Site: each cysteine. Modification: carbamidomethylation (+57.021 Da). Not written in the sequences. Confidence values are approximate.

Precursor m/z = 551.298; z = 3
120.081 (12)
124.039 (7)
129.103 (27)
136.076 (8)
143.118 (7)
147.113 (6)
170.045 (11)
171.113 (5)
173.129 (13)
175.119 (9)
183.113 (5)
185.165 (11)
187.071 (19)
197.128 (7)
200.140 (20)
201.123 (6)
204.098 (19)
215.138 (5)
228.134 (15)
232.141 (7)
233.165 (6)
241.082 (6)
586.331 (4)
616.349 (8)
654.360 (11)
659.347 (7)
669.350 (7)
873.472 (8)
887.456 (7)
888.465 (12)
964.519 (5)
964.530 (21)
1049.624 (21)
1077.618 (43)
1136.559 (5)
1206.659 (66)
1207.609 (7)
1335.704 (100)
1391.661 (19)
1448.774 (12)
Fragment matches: 204.098 is y2 +NA | 200.140 is b2 +KA | 964.530 is b11 | 1077.618 is b12 +L | 1206.659 is b13 +E | 1335.704 is b14 +E | 187.071 is y2-NH3 | 183.113 is b2-NH3 | 659.347 is b14-H2O 2+ | 1049.624 is a12 | 143.118 is internal-GL-CO | 171.113 is internal-GL | 228.134 is internal-LN
Candidate peptides:
- KAAGGPRPTAGLEELNA - fairly confident
Bond coverage: 6 of 16 | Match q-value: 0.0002 | Protein match: CobW/HypB/UreG nucleotide-binding domain-containing protein (BJF96_g7921, A0A2J8DSP8) | Species: Verticillium dahliae | Measured neutral mass: 1650.872 Da

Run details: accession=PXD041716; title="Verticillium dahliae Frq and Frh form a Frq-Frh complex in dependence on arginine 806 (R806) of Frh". Taxon: Verticillium dahliae JR2. Mycelia grown 2 days in simulated xylem medium in light; GFP-trap pull-down; chloroform-methanol extraction; trypsin digestion with RapiGest; StageTip cleanup; LC-MS/MS on Q Exactive HF (HCD); MaxQuant/Perseus label-free analysis. Recorded for this sample: strain: JR2; material: mycelium; medium: simulated xylem medium; time: 2 days; extract: GFP pull-down eluate. The protease here was trypsin. For these measurements the instrument was Q Exactive HF. The peak lists were processed by MaxQuant, which moves fragments of known charge to their 1+ m/z.